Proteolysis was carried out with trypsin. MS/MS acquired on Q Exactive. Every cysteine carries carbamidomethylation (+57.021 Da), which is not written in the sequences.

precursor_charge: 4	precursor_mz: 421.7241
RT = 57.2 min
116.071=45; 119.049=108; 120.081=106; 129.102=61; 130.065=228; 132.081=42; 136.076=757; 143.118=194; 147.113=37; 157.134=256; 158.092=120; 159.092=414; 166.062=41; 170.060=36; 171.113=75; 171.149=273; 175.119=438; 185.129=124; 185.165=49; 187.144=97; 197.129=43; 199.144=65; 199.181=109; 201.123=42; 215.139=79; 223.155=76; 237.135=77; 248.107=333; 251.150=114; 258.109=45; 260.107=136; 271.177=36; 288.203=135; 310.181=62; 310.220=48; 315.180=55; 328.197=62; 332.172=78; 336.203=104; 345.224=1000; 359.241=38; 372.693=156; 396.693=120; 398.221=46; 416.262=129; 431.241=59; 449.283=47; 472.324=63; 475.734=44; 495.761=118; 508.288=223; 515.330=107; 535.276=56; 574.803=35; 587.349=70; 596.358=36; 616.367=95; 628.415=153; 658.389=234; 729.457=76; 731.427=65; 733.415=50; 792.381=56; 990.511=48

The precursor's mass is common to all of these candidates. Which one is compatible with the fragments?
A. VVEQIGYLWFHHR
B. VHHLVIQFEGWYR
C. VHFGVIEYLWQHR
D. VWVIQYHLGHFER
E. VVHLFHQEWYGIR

Candidate E. b and y ions that find a matching peak: 2 for A, 2 for B, 2 for C, 1 for D and 12 for E.

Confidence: secure, 99%
Peak labels: 175.119 y_1 +R | 288.203 y_2 +I | 345.224 y_3 +G | 508.288 y_4 +Y | 199.144 b_2 +VV | 336.203 b_3 +H | 449.283 b_4 +L | 596.358 b_5 +F | 733.415 b_6 +H | 431.241 b_7(2+) +Q | 990.511 b_8 +E | 495.761 b_8(2+) | 158.092 y_1-17 | 271.177 y_2-17 | 328.197 y_3-17 | 171.149 a_2 | 143.118 internal GI-28 | 171.113 internal GI | 223.155 internal HL-28 | 237.135 internal VH | 251.150 internal HL | 258.109 internal QE | 398.221 internal HLF | 535.276 internal HLFH | 120.081 Imm-F | 136.076 Imm-Y | 159.092 Imm-W
Further peaks fit a co-eluting peptide: LTLVGALR/2 at m/z 421.78, with 215.139 b_2 | 359.241 y_3 | 416.262 y_4 | 515.330 y_5 | 628.415 y_6 | 729.457 y_7